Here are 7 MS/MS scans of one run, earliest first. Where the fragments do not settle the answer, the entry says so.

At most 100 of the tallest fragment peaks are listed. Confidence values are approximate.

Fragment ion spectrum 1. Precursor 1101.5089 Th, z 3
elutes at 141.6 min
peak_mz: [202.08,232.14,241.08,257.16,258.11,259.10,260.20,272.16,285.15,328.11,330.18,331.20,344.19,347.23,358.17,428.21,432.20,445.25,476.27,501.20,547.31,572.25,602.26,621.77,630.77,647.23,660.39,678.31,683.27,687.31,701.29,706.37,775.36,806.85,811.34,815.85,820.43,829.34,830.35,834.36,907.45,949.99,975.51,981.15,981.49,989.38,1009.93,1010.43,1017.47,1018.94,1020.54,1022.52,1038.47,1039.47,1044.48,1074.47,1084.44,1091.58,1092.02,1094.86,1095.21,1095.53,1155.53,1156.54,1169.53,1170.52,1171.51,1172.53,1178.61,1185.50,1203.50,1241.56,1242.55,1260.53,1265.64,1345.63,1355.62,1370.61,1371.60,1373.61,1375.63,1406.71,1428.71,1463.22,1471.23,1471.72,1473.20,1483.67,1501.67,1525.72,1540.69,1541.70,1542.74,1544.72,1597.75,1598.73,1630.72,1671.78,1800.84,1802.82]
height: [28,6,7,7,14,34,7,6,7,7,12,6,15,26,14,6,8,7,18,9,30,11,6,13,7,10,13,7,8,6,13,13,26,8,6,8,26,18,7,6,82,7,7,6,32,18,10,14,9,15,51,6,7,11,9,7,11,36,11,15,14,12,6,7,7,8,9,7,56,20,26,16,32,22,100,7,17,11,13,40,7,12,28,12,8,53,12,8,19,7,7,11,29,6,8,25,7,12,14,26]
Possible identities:
- EFSHAEQC[+57.0215]LTGLQEENYSSALSC[+57.0215]IAESLK isolated at M+1 (90%)
Matched intensity: 60%
Protein's organism: Homo sapiens
Ions assigned: 260.20 is y2 | 347.23 is y3 | 476.27 is y4 | 547.31 is y5 | 660.39 is y6 | 820.43 is y7 | 907.45 is y8 | 1020.54 is y9 | 1091.58 is y10 | 1178.61 is y11 | 1265.64 is y12 | 1428.71 is y13 | 1542.74 is y14 | 1671.78 is y15 | 1800.84 is y16 | 572.25 is b5 | 701.29 is b6 | 829.34 is b7 | 989.38 is b8 | 1203.50 is b10 | 602.26 is b10(2+) | 1260.53 is b11 | 630.77 is b11(2+) | 1373.61 is b12 | 687.31 is b12(2+) | 1501.67 is b13 | 1630.72 is b14 | 815.85 is b14(2+) | 1018.94 is b17(2+) | 1241.56 is b22(2+) | 1525.72 is y14-17 | 1092.02 is y20-17(2+) | 259.10 is b2-18 | 683.27 is b6-18 | 811.34 is b7-18 | 1084.44 is b9-18 | 1185.50 is b10-18 | 621.77 is b11-18(2+) | 1355.62 is b12-18 | 678.31 is b12-18(2+) | 1483.67 is b13-18 | 806.85 is b14-18(2+) | 1009.93 is b17-18(2+) | 1010.43 is b17-17(2+) | 1345.63 is a12 | 258.11 is int EQ | 428.21 is int GLQE

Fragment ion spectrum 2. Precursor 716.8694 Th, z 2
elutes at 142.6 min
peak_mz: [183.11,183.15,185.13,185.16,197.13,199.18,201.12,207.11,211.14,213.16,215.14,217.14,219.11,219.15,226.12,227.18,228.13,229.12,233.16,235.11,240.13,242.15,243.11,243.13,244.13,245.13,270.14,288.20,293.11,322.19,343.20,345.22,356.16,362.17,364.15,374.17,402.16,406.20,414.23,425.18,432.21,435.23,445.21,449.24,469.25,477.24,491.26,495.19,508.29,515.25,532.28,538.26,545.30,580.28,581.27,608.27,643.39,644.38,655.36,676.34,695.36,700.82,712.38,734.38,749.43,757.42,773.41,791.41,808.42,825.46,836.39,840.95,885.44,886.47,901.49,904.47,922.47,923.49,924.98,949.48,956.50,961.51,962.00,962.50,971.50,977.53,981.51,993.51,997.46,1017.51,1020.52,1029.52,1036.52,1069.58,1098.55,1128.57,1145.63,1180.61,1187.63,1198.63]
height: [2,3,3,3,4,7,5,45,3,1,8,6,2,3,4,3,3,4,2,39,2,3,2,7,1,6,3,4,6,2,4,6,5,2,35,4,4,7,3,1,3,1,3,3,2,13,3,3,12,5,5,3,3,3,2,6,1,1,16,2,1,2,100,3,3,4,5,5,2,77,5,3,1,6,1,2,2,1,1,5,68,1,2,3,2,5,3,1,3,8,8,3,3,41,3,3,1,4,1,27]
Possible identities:
- AYELMLGFYGIR (99%)
Matched intensity: 72%
Protein's organism: Homo sapiens
Ions assigned: 288.20 is y2 | 345.22 is y3 | 508.29 is y4 | 655.36 is y5 | 712.38 is y6 | 825.46 is y7 | 956.50 is y8 | 1069.58 is y9 | 1198.63 is y10 | 235.11 is b2 | 364.15 is b3 | 477.24 is b4 | 608.27 is b5 | 491.26 is y4-17 | 1180.61 is y10-18 | 207.11 is a2 | 449.24 is a4 | 580.28 is a5 | 215.14 is int EL-28 | 217.14 is int LM-28 | 243.13 is int EL | 245.13 is int LM | 293.11 is int YE | 356.16 is int ELM-18 | 374.17 is int ELM | 406.20 is int YEL | 425.18 is int GFYG

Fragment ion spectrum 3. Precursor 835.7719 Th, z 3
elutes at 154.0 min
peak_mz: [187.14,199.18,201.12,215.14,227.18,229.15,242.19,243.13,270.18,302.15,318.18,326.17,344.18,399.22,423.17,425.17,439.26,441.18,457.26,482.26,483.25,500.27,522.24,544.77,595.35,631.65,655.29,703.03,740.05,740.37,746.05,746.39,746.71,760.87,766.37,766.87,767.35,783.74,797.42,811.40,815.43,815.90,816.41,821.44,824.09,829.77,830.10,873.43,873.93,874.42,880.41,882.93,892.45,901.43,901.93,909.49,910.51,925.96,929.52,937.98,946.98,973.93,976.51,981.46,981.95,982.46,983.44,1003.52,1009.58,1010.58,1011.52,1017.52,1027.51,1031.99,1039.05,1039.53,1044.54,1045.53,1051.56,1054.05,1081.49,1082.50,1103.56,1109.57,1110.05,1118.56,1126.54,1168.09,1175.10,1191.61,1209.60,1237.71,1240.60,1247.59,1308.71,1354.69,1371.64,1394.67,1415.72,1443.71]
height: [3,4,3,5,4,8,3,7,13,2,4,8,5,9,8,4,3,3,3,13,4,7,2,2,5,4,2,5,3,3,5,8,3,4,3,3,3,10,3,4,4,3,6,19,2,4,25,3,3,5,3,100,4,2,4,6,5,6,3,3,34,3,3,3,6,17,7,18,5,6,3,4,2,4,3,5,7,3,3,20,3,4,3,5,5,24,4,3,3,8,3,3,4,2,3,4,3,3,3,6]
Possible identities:
- [+43.0058]-LIETLKPFGVFEEEEELQRR (90%)
Matched intensity: 56%
Protein's organism: Homo sapiens
Ions assigned: 544.77 is y8(2+) | 760.87 is y12(2+) | 882.93 is y14(2+) | 946.98 is y15(2+) | 1003.52 is y16(2+) | 1054.05 is y17(2+) | 703.03 is y17(3+) | 1118.56 is y18(2+) | 746.05 is y18(3+) | 1175.10 is y19(2+) | 783.74 is y19(3+) | 270.18 is b2 | 399.22 is b3 | 500.27 is b4 | 873.93 is y14-18(2+) | 874.42 is y14-17(2+) | 937.98 is y15-18(2+) | 1045.53 is y17-17(2+) | 1110.05 is y18-17(2+) | 482.26 is b4-18 | 595.35 is b5-18 | 242.19 is a2 | 829.77 is p-18(3+) | 830.10 is p-17(3+) | 187.14 is int TL-28 | 215.14 is int TL | 243.13 is int IE | 302.15 is int PFG | 326.17 is int IET-18 | 344.18 is int IET | 457.26 is int IETL | 746.39 is y18(3+) 13C

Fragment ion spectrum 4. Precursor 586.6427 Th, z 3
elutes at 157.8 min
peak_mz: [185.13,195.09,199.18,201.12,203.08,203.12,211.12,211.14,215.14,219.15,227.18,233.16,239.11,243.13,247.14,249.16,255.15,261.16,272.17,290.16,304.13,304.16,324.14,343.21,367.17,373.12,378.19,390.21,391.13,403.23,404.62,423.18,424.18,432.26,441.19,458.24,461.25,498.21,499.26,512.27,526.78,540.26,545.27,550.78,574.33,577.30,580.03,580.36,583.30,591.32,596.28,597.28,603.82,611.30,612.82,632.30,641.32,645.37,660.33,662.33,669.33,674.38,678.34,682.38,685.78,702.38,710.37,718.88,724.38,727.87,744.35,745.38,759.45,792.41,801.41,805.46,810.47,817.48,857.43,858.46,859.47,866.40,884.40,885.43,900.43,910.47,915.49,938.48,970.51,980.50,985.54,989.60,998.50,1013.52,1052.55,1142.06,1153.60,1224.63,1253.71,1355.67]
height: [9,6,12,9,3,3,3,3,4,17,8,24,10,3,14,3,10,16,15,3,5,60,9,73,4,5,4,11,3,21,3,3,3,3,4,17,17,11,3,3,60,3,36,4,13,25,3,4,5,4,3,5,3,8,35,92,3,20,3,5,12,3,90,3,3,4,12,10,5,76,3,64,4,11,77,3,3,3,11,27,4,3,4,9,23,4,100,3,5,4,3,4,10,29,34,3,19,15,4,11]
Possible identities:
- [+43.0058]-IFVMATHGLLSSDAPR (99%)
Matched intensity: 73%
Protein's organism: Homo sapiens
Ions assigned: 272.17 is y2 | 343.21 is y3 | 545.27 is y5 | 632.30 is y6 | 745.38 is y7 | 915.49 is y9 | 1052.55 is y10 | 526.78 is y10(2+) | 1153.60 is y11 | 577.30 is y11(2+) | 1224.63 is y12 | 612.82 is y12(2+) | 1355.67 is y13 | 678.34 is y13(2+) | 727.87 is y14(2+) | 801.41 is y15(2+) | 304.16 is b2 | 403.23 is b3 | 900.43 is b8 | 1013.52 is b9 | 255.15 is y2-17 | 603.82 is y12-18(2+) | 669.33 is y13-18(2+) | 718.88 is y14-18(2+) | 195.09 is int HG | 199.18 is int LL-28 | 201.12 is int LS | 203.08 is int MA | 219.15 is int FV-28 | 227.18 is int LL | 239.11 is int TH | 247.14 is int FV | 304.13 is int MAT | 367.17 is int ATHG | 378.19 is int FVM | 441.19 is int MATH

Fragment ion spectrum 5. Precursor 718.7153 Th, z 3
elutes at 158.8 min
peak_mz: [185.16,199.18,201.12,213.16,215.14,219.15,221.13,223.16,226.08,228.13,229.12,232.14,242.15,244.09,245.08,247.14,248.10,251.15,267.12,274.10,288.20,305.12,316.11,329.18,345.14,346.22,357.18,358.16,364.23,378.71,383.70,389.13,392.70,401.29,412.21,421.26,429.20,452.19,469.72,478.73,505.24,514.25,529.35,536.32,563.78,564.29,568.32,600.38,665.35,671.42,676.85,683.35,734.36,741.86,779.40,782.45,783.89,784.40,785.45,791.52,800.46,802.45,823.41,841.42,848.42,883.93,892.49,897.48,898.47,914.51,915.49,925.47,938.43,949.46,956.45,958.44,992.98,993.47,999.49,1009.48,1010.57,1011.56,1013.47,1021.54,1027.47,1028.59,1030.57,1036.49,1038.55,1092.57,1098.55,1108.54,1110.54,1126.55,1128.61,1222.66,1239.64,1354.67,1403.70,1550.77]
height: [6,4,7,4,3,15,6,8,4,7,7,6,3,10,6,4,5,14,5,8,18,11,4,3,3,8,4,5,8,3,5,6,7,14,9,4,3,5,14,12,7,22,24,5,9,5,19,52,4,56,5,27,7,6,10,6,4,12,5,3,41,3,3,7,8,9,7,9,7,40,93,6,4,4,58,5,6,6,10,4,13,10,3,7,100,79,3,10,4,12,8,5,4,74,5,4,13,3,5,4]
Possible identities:
- HILGFDTGDAVLN[+0.9840]EAAQILR (95%)
Matched intensity: 61%
Protein's organism: Homo sapiens
Ions assigned: 288.20 is y2 | 401.29 is y3 | 529.35 is y4 | 600.38 is y5 | 671.42 is y6 | 800.46 is y7 | 915.49 is y8 | 251.15 is b2 | 364.23 is b3 | 421.26 is b4 | 568.32 is b5 | 683.35 is b6 | 784.40 is b7 | 392.70 is b7(2+) | 841.42 is b8 | 956.45 is b9 | 478.73 is b9(2+) | 514.25 is b10(2+) | 1126.55 is b11 | 563.78 is b11(2+) | 1239.64 is b12 | 1354.67 is b13 | 782.45 is y7-18 | 897.48 is y8-18 | 898.47 is y8-17 | 1010.57 is y9-18 | 346.22 is b3-18 | 383.70 is b7-18(2+) | 823.41 is b8-18 | 412.21 is b8-18(2+) | 938.43 is b9-18 | 469.72 is b9-18(2+) | 1009.48 is b10-18 | 505.24 is b10-18(2+) | 1108.54 is b11-18 | 223.16 is a2 | 1098.55 is a11 | 185.16 is int VL-28 | 201.12 is int LN[+0.9840]-28 | 213.16 is int VL | 229.12 is int LN[+0.9840] | 242.15 is int QI | 244.09 is int GDA | 245.08 is int N[+0.9840]E | 274.10 is int DTG | 316.11 is int N[+0.9840]EA | 345.14 is int TGDA | 358.16 is int LN[+0.9840]E | 389.13 is int DTGD | 429.20 is int LN[+0.9840]EA

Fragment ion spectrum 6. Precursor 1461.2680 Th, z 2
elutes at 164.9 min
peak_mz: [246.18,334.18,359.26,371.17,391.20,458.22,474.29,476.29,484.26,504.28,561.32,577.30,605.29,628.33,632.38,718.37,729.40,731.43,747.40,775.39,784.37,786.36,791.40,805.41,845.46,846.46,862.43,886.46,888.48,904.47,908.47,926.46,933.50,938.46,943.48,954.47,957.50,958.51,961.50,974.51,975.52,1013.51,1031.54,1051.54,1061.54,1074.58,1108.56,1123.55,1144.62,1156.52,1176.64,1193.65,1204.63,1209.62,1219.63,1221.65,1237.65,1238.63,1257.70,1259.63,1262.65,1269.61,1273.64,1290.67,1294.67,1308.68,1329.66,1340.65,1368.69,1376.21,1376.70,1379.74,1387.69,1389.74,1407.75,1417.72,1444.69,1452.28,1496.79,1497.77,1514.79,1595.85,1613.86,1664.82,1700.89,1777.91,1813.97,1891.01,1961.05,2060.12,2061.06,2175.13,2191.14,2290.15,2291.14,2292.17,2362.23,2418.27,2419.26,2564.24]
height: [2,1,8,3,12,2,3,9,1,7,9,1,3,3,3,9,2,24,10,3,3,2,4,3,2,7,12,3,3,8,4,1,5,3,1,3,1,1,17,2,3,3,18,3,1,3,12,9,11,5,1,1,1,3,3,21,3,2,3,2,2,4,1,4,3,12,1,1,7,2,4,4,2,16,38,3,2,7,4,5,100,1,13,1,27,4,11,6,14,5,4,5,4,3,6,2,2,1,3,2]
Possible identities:
- GLYGIKDDVFLSVPC[+57.0215]ILGQN[+0.9840]GISDLVK (98%)
Matched intensity: 78%
Protein's organism: Homo sapiens
Ions assigned: 246.18 is y2 | 359.26 is y3 | 474.29 is y4 | 561.32 is y5 | 731.43 is y7 | 846.46 is y8 | 974.51 is y9 | 1031.54 is y10 | 1144.62 is y11 | 1257.70 is y12 | 1417.72 is y13 | 1514.79 is y14 | 1613.86 is y15 | 1700.89 is y16 | 1813.97 is y17 | 1961.05 is y18 | 2060.12 is y19 | 2175.13 is y20 | 2290.15 is y21 | 2418.27 is y22 | 1209.62 is y22(2+) | 1294.67 is y24(2+) | 1376.21 is y25(2+) | 334.18 is b3 | 391.20 is b4 | 504.28 is b5 | 632.38 is b6 | 747.40 is b7 | 862.43 is b8 | 961.50 is b9 | 1108.56 is b10 | 1221.65 is b11 | 1308.68 is b12 | 1407.75 is b13 | 1664.82 is b15 | 1777.91 is b16 | 1891.01 is b17 | 957.50 is y9-17 | 1496.79 is y14-18 | 1595.85 is y15-18 | 729.40 is b7-18 | 943.48 is b9-18 | 1204.63 is b11-17 | 1290.67 is b12-18 | 1389.74 is b13-18 | 1273.64 is b24-17(2+) | 476.29 is a5 | 933.50 is a9 | 1193.65 is a11 | 1452.28 is p-18(2+) | 371.17 is int PC[+57.0215]I | 458.22 is int KDDV | 484.26 is int PC[+57.0215]IL | 2291.14 is y21 13C | 2419.26 is y22 13C

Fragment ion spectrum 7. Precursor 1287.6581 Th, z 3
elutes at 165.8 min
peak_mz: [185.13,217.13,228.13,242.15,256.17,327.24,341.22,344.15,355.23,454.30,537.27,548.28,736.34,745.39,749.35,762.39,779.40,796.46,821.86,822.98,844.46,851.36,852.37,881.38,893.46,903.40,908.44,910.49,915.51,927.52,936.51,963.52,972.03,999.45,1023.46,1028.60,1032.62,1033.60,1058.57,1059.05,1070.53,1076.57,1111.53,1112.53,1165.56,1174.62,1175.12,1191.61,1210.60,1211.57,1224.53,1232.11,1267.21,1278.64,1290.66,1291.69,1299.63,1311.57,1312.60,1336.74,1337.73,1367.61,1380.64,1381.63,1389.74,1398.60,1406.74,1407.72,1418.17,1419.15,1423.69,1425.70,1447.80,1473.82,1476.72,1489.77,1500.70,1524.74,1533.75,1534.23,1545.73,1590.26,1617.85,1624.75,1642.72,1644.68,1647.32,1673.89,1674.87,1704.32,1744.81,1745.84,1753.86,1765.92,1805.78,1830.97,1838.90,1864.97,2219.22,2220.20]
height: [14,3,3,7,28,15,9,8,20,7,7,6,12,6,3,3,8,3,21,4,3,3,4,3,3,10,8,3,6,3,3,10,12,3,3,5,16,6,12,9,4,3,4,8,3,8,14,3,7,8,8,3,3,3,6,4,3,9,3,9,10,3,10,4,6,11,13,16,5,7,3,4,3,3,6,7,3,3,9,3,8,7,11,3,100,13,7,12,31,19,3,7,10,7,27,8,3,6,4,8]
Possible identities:
- LAAVVNNLN[+0.9840]TGQVLHVVQALYPFSSSNDEELNFEK (50%)
- LAAVVNN[+0.9840]LNTGQVLHVVQALYPFSSSNDEELNFEK (20%)
- LAAVVNNLNTGQVLHVVQ[+0.9840]ALYPFSSSNDEELNFEK (10%)
- LAAVVNNLNTGQ[+0.9840]VLHVVQALYPFSSSNDEELNFEK (10%)
Protein's organism: Homo sapiens
Ions assigned (top candidate): 537.27 is y4 | 779.40 is y6 | 908.44 is y7 | 1023.46 is y8 | 1224.53 is y10 | 1311.57 is y11 | 1398.60 is y12 | 1642.72 is y14 | 821.86 is y14(2+) | 1805.78 is y15 | 903.40 is y15(2+) | 1425.70 is y25(2+) | 1533.75 is y27(2+) | 1590.26 is y28(2+) | 1647.32 is y29(2+) | 1704.32 is y30(2+) | 1753.86 is y31(2+) | 1838.90 is y33(2+) | 185.13 is b2 | 256.17 is b3 | 355.23 is b4 | 454.30 is b5 | 910.49 is b9 | 936.51 is b18(2+) | 972.03 is b19(2+) | 1028.60 is b20(2+) | 2219.22 is b21 | 1524.74 is y27-18(2+) | 893.46 is b9-17 | 927.52 is b18-18(2+) | 963.52 is b19-17(2+) | 327.24 is a4 | 228.13 is int NL | 242.15 is int AAV | 341.22 is int QVL

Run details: This one is from Homo sapiens. The sample: run type: fraction series; material: cell lysate tryptic digest; method: 2D SCX-RP UHPLC-MS/MS, long gradients; fraction: SCX 50 mM salt step. Proteins were cut into peptides with trypsin. Fragmentation method: HCD.